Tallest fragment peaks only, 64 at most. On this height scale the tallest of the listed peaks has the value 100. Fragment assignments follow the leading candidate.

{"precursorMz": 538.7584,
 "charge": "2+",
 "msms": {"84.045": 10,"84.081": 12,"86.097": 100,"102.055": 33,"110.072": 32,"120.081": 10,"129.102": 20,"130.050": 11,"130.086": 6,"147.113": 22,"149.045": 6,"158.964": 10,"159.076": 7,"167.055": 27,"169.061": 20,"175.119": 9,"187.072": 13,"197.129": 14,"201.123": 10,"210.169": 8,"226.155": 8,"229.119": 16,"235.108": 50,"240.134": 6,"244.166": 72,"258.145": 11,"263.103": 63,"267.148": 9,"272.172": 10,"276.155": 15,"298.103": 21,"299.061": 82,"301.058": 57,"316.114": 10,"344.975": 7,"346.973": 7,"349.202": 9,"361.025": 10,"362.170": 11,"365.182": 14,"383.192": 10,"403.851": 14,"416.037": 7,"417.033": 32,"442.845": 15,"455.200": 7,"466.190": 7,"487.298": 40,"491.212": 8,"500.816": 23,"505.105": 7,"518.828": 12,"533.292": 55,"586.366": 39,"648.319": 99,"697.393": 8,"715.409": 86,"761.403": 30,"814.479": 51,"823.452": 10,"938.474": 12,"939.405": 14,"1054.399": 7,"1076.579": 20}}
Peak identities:
ion	m/z
y_1 +K	147.11
y_2 +E	276.16
y_5 +GSL	533.29
y_5++	267.15
y_6 +D	648.32
y_7 +I	761.40
b_2 +EG	187.07
b_3 +E	316.11
y_1-H2O	129.10
y_1-NH3	130.09
y_2-H2O	258.15
b_2-H2O	169.06
b_3-H2O	298.10
a_1	102.06
a_2	159.08
E-H2O immonium	84.05
K-NH3 immonium	84.08
L/I immonium	86.10
Ranking:
- EGEIDGSLEK	99%
Elemental formula: C44H73N11O20 | Calculated monoisotopic mass: 1075.5033 Da | Explained intensity: 33% | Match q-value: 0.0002 | Protein: histidine kinase (NVIE_001570, A0A060HME2) | Taxon: Nitrososphaera viennensis | Precursor neutral mass: 1075.502 Da

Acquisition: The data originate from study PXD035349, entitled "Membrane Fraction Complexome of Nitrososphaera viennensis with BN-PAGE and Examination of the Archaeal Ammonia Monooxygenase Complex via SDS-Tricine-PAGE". This one is from Nitrososphaera viennensis EN76. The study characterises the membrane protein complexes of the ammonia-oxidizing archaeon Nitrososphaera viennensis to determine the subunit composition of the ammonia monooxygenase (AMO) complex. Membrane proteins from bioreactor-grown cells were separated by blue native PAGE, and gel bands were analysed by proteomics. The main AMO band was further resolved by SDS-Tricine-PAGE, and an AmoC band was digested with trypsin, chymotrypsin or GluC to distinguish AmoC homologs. Conditions of this sample: strain: EN76; material: membrane fraction; medium: freshwater medium with ammonium chloride and pyruvate; setting: continuous bioreactor culture; extract: n-dodecyl-beta-D-maltoside solubilised membrane proteins, gel bands. Proteins were subjected to digestion with trypsin. Mass spectrometer used: Q Exactive HF. Note that fragments of known charge are reported as if singly charged.